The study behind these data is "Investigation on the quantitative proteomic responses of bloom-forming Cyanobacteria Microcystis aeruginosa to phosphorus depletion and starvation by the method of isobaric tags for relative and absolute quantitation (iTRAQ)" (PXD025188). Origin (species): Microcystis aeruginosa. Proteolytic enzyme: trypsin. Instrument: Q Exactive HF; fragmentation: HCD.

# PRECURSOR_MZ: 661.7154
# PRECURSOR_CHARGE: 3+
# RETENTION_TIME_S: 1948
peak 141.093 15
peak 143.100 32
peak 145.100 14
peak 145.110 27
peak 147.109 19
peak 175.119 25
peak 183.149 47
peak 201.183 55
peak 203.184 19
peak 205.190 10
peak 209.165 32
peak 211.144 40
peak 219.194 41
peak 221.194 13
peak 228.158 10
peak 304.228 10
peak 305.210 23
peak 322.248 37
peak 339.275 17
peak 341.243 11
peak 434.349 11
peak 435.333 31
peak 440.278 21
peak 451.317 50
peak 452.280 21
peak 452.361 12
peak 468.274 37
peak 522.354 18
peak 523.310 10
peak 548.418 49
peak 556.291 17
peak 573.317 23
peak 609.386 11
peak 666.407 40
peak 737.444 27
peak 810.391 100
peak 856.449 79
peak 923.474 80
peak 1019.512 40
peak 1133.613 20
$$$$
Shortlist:
* (itraq8)-FAGDDIPIIAGSAK(itraq8) - 99%
Formula: C76[13C]14H147N21[15N]2O26 | Theoretical neutral mass: 1982.1298 Da | Cleavages seen: 9 of 13 | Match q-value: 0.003 | Source protein: Elongation factor Tu (tuf, B0JSE0) | Neutral mass: 1982.124 Da | Order not fixed by the main ion series: A2-D5, P7-I8
Fragment ions:
305.210 → cleaved tag
451.317 → y1
452.280 → b1
522.354 → y2
609.386 → y3
666.407 → y4
737.444 → y5
810.391 → b5
923.474 → b6
1133.613 → b8